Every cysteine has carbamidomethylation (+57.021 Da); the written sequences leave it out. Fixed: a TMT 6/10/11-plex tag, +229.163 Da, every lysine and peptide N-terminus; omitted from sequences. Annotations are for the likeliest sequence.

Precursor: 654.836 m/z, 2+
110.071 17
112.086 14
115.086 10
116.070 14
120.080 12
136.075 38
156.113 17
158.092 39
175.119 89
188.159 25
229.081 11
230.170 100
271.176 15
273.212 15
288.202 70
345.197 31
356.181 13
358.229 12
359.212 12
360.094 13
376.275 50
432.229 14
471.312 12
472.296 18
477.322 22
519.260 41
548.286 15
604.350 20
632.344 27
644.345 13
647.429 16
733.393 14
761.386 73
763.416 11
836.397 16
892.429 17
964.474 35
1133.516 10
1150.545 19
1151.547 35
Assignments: y1 +R 175.119; y2 +L 288.202; y4 +ME 548.286; y8 964.474; b1 +D 345.197; b2 +S 432.229; b3 +S 519.260; b4 +I 632.344; b5 +E 761.386; b6 +M 892.429; y1-NH3 158.092; y2-NH3 271.176; a4 604.350; a5 733.393; imm R-NH3 112.086; intact tag 230.170
Proposed sequence: DSSIEMELR
Confidence: almost certain
Modifications: only the fixed ones
Molecular formula: C51[13C]4H94N13[15N]O20S
Theoretical neutral mass: 1307.6594 Da
Share of listed intensity explained: 59%
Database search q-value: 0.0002
Order not fixed by the main ion series: none

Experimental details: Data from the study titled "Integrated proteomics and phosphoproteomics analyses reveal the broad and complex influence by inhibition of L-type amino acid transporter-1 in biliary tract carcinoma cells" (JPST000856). Sample: Homo sapiens. Experimental condition: strain: KKU-100; material: biliary tract cancer cells; extract: whole proteome. Digestion was done with trypsin. The experiment used Q Exactive as its mass spectrometer.